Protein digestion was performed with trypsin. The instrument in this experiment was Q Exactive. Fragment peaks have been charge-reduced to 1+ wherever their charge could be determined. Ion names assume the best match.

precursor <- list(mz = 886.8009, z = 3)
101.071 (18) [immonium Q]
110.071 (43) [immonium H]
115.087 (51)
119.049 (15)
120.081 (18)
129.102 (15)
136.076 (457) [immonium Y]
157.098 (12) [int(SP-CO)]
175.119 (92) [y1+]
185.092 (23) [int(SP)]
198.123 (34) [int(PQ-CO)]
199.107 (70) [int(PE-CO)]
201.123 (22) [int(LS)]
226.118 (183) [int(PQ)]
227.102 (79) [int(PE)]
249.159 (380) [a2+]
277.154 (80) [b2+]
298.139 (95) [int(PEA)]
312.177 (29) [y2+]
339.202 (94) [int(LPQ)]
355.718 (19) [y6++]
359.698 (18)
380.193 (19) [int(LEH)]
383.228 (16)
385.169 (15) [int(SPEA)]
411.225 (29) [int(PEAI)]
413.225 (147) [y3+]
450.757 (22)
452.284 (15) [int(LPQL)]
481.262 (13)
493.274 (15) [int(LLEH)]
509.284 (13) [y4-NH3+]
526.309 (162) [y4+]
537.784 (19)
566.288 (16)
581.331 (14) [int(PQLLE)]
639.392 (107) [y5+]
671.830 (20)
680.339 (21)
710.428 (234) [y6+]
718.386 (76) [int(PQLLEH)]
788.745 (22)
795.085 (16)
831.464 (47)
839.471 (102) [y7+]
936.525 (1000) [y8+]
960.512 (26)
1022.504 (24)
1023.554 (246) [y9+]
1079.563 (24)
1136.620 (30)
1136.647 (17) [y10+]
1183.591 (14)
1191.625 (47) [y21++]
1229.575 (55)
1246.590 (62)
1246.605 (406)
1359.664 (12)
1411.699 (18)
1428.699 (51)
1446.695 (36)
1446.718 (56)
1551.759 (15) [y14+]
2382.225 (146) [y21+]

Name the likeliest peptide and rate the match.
{"YLPQLLEHIENGDLSPEAIITHR": "very strong, 99%"}

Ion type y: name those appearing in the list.
y1, y2, y3, y4, y5, y6, y7, y8, y9, y10, y14 and y21.

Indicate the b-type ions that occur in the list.
b2.

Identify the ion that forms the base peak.
m/z 936.525, ion y8+, the last 8 residues (PEAIITHR), charge 1+.

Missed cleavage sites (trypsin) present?
Zero missed sites.